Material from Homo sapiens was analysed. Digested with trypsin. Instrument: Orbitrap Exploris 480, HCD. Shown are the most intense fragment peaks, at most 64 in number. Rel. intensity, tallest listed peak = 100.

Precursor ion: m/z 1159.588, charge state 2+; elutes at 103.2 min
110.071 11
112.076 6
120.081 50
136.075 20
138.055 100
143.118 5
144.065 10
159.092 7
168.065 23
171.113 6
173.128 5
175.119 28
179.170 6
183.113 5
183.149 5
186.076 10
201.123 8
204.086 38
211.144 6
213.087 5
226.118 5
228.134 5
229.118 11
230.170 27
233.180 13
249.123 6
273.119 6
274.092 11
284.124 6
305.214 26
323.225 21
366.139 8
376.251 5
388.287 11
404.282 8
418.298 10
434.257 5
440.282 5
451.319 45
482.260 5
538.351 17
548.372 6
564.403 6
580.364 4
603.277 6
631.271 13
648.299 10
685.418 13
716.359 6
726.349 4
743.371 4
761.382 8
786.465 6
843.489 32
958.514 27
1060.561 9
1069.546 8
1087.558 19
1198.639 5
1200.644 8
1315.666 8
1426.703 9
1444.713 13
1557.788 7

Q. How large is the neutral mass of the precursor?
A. The value is 2317.161 Da, the product of (m/z − 1.00728) and 2.

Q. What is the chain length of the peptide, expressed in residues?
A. 18 residues in total.

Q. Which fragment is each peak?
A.
- 451.319: y1
- 538.351: y2
- 685.418: y3
- 786.465: y4
- 843.489: y5
- 958.514: y6
- 1087.558: y7
- 1200.644: y8
- 1315.666: y9
- 1444.713: y10
- 1557.788: y11
- 229.118: b2
- 648.299: b6
- 761.382: b7
- 1069.546: y7-H2O
- 1426.703: y10-H2O
- 631.271: b6-NH3
- 743.371: b7-H2O
- 201.123: a2
- 273.119: int TGN
- 120.081: imm(F)
- 305.214: whole tag

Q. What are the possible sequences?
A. LDFTGNLIEDIEDGTFSK[TMTpro] (prob. 99%)

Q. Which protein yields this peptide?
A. Mimecan (OGN, P20774), residues 148 to 165.

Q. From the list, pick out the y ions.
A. y1, y2, y3, y4, y5, y6, y7, y8, y9, y10 and y11.

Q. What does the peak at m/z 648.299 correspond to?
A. The signal at m/z 648.299 corresponds to b6, namely the first 6 residues (LDFTGN), charge 1+.